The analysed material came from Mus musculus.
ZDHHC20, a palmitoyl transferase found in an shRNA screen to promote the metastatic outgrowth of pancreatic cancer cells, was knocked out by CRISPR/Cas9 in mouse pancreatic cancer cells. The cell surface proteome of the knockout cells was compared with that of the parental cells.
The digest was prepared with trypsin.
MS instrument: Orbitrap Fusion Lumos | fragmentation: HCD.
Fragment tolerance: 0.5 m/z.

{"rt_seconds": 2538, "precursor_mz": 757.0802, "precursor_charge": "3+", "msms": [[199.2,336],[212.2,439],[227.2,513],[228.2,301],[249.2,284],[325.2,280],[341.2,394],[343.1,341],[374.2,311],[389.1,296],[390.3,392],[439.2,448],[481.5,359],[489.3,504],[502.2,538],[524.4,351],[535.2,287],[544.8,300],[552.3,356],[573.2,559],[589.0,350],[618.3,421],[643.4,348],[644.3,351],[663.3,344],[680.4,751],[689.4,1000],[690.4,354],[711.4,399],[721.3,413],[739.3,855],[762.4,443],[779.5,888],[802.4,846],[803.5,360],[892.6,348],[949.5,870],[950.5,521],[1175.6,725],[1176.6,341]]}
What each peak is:
552.3  y4
680.4  y5 +K
779.5  y6 +V
524.4  b4
535.2  y4-NH3
Proposed peptide: M[+15.9949]NYVGQLAGQVLVTVKELYK, 0.50; alternatively something unlisted, 0.50
Measured neutral mass: 2268.219 Da